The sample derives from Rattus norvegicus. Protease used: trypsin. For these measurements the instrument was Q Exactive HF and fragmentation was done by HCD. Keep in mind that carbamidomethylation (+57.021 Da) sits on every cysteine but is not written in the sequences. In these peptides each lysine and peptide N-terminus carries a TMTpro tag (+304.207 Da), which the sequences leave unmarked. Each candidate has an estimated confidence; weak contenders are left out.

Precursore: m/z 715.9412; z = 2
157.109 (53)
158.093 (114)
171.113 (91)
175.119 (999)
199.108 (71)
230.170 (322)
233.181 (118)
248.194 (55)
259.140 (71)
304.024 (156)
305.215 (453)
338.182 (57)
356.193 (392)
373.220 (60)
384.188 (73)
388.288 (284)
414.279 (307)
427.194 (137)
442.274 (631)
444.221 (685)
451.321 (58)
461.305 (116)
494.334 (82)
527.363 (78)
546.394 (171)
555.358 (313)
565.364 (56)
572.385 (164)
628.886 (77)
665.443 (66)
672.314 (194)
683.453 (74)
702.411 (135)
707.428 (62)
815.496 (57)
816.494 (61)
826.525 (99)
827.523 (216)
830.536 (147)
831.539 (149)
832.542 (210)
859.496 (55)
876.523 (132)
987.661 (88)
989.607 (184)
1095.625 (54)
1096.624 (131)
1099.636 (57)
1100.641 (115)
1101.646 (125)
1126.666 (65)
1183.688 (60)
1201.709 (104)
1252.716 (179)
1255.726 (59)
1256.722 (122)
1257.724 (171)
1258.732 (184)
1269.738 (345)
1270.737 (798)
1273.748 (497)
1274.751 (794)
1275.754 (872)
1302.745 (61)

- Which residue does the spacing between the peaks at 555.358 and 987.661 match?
  The match is lysine (K) with a TMTpro tag: gap 432.303, residue mass 432.302.

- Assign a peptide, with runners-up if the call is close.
  HLKPGDR - probable

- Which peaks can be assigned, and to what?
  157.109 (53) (y(1)-H2O)
158.093 (114) (y(1)-NH3)
171.113 (91) (n/a)
175.119 (999) (y(1))
199.108 (71) (n/a)
230.170 (322) (n/a)
233.181 (118) (n/a)
248.194 (55) (n/a)
259.140 (71) (n/a)
304.024 (156) (n/a)
305.215 (453) (whole tag)
338.182 (57) (n/a)
356.193 (392) (n/a)
373.220 (60) (n/a)
384.188 (73) (n/a)
388.288 (284) (n/a)
414.279 (307) (a(1))
427.194 (137) (y(4)-NH3)
442.274 (631) (b(1))
444.221 (685) (y(4))
451.321 (58) (n/a)
461.305 (116) (n/a)
494.334 (82) (n/a)
527.363 (78) (a(2))
546.394 (171) (n/a)
555.358 (313) (b(2))
565.364 (56) (n/a)
572.385 (164) (n/a)
628.886 (77) (b(6)^2)
665.443 (66) (n/a)
672.314 (194) (n/a)
683.453 (74) (n/a)
702.411 (135) (internal KPGD)
707.428 (62) (parent-NH3^2)
815.496 (57) (n/a)
816.494 (61) (n/a)
826.525 (99) (n/a)
827.523 (216) (n/a)
830.536 (147) (n/a)
831.539 (149) (n/a)
832.542 (210) (n/a)
859.496 (55) (y(5)-NH3)
876.523 (132) (y(5))
987.661 (88) (b(3))
989.607 (184) (y(6))
1095.625 (54) (n/a)
1096.624 (131) (n/a)
1099.636 (57) (n/a)
1100.641 (115) (n/a)
1101.646 (125) (n/a)
1126.666 (65) (n/a)
1183.688 (60) (n/a)
1201.709 (104) (n/a)
1252.716 (179) (n/a)
1255.726 (59) (n/a)
1256.722 (122) (n/a)
1257.724 (171) (n/a)
1258.732 (184) (n/a)
1269.738 (345) (n/a)
1270.737 (798) (n/a)
1273.748 (497) (n/a)
1274.751 (794) (n/a)
1275.754 (872) (n/a)
1302.745 (61) (n/a)

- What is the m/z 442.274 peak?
  m/z 442.274 is b(1): the first residue (H), charge 1+.

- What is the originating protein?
  Sorbitol dehydrogenase (Sord, P27867), residues 85 to 91 (not unique: other genes encoding it, 2).